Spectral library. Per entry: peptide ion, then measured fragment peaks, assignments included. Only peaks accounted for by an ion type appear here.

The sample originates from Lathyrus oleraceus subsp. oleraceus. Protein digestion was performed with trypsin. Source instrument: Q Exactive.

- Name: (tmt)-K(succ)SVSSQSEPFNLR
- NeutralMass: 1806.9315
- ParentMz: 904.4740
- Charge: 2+
112.087 / 4% imm R-NH3, 120.081 / 6% imm F, 158.093 / 11% y1-NH3, 175.119 / 41% y1, 230.170 / 66% intact tag, 271.177 / 6% y2-NH3
285.119 / 3% int. SSQ-H2O, 288.205 / 9% y2, 303.130 / 3% int. SSQ, 359.171 / 35% int. PFN, 385.220 / 12% y3-NH3, 402.246 / 5% y3
430.286 / 5% a1, 458.282 / 36% b1, 472.257 / 12% int. PFNL, 508.268 / 4% b7-H2O++, 517.317 / 7% a2, 527.304 / 7% b2-H2O
545.314 / 31% b2, 549.315 / 3% y4, 616.388 / 16% a3, 629.341 / 24% y5-NH3, 644.383 / 34% b3, 646.367 / 100% y5
703.421 / 4% a4, 713.407 / 5% b4-H2O, 731.413 / 22% b4, 775.410 / 6% y6, 790.450 / 5% a5, 800.436 / 8% b5-H2O
818.446 / 11% b5, 862.441 / 8% y7, 918.509 / 7% a6, 946.504 / 21% b6, 1005.542 / 7% a7, 1015.530 / 5% b7-H2O
1033.538 / 11% b7, 1077.531 / 9% y9, 1134.584 / 14% a8, 1144.571 / 5% b8-H2O, 1145.559 / 4% b8-NH3, 1162.580 / 36% b8
1164.565 / 21% y10, 1263.636 / 10% y11, 1350.670 / 17% y12, 1807.936 / 72% p
Confidence: 90%

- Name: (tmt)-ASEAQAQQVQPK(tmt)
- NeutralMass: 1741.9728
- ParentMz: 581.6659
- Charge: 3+
230.170 / 100% intact tag, 237.168 / 5% y2++, 273.213 / 7% a1, 301.208 / 23% b1, 376.276 / 47% y1, 388.240 / 7% b2
473.329 / 93% y2, 489.286 / 9% a3, 517.282 / 68% b3, 560.325 / 6% a4, 584.361 / 16% y3-NH3, 588.319 / 43% b4
601.390 / 8% y3, 605.346 / 10% y9-NH3++, 688.381 / 19% a5, 716.379 / 48% b5, 759.417 / 6% a6, 787.418 / 32% b6
915.474 / 7% b7
Confidence: 99%